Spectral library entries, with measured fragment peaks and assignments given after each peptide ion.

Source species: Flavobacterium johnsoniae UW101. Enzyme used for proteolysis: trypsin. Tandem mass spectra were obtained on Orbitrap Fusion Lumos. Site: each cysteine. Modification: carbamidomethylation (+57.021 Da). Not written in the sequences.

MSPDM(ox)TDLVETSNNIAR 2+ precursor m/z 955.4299
167.081	5	internal SP-H2O
175.118	22	y1
178.210	9	?
185.091	7	internal SP
188.036	4	?
191.084	6	a2
213.086	32	internal PD
219.079	4	b2
246.155	11	y2
249.088	8	internal M(ox)T
263.069	5	internal DM(ox)
270.107	5	?
300.118	6	internal SPD
310.102	4	?
315.541	5	?
330.108	5	?
351.164	6	?
359.235	5	y3
360.121	32	internal PDM(ox)
364.116	8	internal DM(ox)T
402.245	7	?
443.158	10	?
456.251	5	y4-NH3
461.169	11	internal PDM(ox)T
473.281	20	y4
474.278	4	?
479.142	6	internal DM(ox)TD
494.187	5	?
509.247	6	?
512.194	12	?
530.192	6	?
540.173	5	?
553.277	5	?
558.185	9	?
560.551	5	?
570.286	5	?
576.195	29	internal PDM(ox)TD
580.280	5	?
587.323	7	y5
597.286	6	?
607.269	6	?
661.287	6	?
674.354	19	y6
731.374	7	?
775.402	55	y7
886.432	13	y8-H2O
891.458	13	?
904.444	100	y8
909.487	7	?
962.495	5	?
973.483	8	?
1003.510	85	y9
1037.265	5	?
1116.594	51	y10
1185.568	5	?
1215.600	7	?
1231.621	39	y11
1280.648	9	?
1314.658	7	y12-H2O
1332.667	31	y12
1344.643	8	?
1415.707	11	y13-CH4SO
1530.734	11	y14-CH4SO
1766.728	5	?
Confidence: fairly high